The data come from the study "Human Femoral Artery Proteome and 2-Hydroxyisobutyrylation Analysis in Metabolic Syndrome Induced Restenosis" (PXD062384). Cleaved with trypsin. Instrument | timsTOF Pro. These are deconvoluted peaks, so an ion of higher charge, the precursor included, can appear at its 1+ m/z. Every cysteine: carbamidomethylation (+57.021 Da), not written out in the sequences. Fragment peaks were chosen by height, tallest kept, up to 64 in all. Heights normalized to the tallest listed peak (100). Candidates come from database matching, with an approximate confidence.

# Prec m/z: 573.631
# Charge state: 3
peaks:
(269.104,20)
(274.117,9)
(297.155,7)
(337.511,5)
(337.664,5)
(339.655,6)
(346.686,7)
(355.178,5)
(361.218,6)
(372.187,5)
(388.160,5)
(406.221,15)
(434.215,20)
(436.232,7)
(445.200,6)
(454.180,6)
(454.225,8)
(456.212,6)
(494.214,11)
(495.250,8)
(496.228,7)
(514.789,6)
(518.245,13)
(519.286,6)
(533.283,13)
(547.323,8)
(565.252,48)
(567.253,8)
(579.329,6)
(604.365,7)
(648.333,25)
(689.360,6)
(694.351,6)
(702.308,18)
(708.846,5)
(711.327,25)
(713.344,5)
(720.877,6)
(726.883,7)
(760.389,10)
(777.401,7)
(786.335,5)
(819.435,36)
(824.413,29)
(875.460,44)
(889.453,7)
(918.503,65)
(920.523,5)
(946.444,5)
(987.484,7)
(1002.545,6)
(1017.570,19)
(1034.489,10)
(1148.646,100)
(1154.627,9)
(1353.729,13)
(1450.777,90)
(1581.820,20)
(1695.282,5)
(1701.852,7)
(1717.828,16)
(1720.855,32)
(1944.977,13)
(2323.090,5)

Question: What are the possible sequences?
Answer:
* HMPGAAHVVGSQTLASR, 0.99

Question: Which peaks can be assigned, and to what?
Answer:
ion	m/z
y5	547.32
y8	819.44
y9	918.50
y10	1017.57
y11	1154.63
y14	1353.73
y15	1450.78
y16	1581.82
b2	269.10
b5	494.21
b6	565.25
b7	702.31
int. PGAA	297.16
int. VGSQ	372.19
int. PGAAH	434.22
int. PGAAHV	533.28

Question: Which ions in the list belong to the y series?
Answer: y5, y8, y9, y10, y11, y14, y15 and y16.

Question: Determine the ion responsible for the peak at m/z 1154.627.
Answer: The peak at m/z 1154.627 is the ion y11, which here means the last 11 residues (HVVGSQTLASR), charge 1+.

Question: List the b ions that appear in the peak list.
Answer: b2, b5, b6 and b7.